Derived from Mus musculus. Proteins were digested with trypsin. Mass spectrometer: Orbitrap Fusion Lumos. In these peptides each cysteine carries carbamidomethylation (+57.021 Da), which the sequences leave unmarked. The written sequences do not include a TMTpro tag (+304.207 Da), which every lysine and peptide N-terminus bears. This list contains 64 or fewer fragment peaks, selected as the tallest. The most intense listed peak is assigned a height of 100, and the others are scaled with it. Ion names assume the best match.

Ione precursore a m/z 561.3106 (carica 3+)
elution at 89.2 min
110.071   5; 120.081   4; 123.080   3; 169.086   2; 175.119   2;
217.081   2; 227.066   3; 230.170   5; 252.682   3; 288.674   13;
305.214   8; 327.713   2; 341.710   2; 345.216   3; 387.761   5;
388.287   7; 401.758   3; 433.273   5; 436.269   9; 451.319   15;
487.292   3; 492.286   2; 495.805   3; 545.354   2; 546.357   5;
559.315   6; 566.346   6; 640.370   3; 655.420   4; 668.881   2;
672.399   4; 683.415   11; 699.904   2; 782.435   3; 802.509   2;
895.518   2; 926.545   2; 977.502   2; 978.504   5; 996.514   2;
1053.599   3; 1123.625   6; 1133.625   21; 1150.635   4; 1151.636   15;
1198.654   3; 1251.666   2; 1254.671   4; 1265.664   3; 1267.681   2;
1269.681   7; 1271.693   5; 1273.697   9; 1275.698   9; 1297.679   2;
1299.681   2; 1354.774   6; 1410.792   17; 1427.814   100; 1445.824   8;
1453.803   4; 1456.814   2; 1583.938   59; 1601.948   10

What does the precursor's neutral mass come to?
1680.910 Da = 3 × (m/z − 1.00728).

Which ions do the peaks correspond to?
451.319 y1 +K
566.346 y2 +D
288.674 b2++ +RD
345.216 b3++ +I
802.509 b4 +L
401.758 b4++
782.435 y4-H3PO4
895.518 y5-H3PO4
1123.625 y7-H3PO4
559.315 b2-NH3
672.399 b3-NH3
436.269 b5-H3PO4++
1133.625 b7-H3PO4
120.081 imm. F
305.214 tag ion

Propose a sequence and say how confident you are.
RDILS[+79.9663]FDK
Match probability: 99%

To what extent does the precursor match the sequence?
By calculation the m/z is 561.3105, which means an error of +0.1 ppm.

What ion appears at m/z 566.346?
The identity of the m/z 566.346 peak is y2: the last 2 residues (DK), charge 1+.

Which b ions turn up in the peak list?
b2, b3 and b4.